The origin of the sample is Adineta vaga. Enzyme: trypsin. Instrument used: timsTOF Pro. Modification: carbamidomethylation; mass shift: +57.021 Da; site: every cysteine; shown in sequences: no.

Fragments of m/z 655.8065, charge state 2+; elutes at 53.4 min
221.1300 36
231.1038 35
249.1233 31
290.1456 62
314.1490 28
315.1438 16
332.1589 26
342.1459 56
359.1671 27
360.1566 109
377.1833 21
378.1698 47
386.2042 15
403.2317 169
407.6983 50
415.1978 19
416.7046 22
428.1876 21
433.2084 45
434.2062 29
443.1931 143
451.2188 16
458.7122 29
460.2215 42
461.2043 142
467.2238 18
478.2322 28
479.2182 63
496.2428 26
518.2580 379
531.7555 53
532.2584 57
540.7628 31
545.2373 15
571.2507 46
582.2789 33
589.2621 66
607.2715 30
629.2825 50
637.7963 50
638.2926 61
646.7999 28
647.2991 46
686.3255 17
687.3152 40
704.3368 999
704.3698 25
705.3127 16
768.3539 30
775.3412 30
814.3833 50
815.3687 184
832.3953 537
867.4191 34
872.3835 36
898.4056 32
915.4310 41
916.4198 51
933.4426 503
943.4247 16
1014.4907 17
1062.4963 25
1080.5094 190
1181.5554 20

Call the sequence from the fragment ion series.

Taking the precursor at m/z 655.8065 with its charge of 2+, we get a neutral mass of 1309.598 Da.

y ladder, starting at 19.018 for water plus a proton, read from the C-terminus:
y2 290.1456: +271.1278 = maybe D + R; order not shown
y3 403.2317: +113.0861 = L/I
y4 518.2580: +115.0263 = D
y5 704.3368: +186.0788 = W
y6 832.3953: +128.0585 = Q
y7 933.4426: +101.0473 = T
y8 1080.5094: +147.0668 = F
y9 1181.5554: +101.0460 = T
The whole peptide (MH+) lies 129.05 above the last y ion, matching E

In the b series, reading runs from the N-terminus and begins at a proton (1.007):
b ion 378.1698: +377.1625 = a gap of unknown composition
b ion 479.2182: +101.0484 = T
b ion 607.2715: +128.0533 = Q

From these steps alone: ETFTQWDL[gap 271.1278]. Any L could be I.

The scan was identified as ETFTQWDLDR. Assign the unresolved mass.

271.1278 = DR (calculated 271.128)
Total: 1309.594 Da calculated, 1309.598 Da from the precursor.

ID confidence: 99%
Annotation:
221.1300: int(TF-CO)
249.1233: int(TF)
290.1456: y2+
315.1438: int(QW)
360.1566: b3-H2O+
377.1833: int(FTQ)
378.1698: b3+
386.2042: y3-NH3+
403.2317: y3+
407.6983: y6-H2O++
415.1978: int(WDL)
416.7046: y6++
451.2188: a4+
458.7122: y7-NH3++
461.2043: b4-H2O+
467.2238: y7++
478.2322: int(TFTQ)
479.2182: b4+
518.2580: y4+
531.7555: y8-H2O++
532.2584: y8-H2O++ isotope
540.7628: y8++
582.2789: y9-H2O++
589.2621: b5-H2O+
607.2715: b5+
646.7999: p-H2O++
647.2991: p-NH3++
686.3255: y5-H2O+
687.3152: y5-NH3+
704.3368: y5+
775.3412: b6-H2O+
814.3833: y6-H2O+
815.3687: y6-NH3+
832.3953: y6+
915.4310: y7-H2O+
916.4198: y7-NH3+
933.4426: y7+
1062.4963: y8-H2O+
1080.5094: y8+
1181.5554: y9+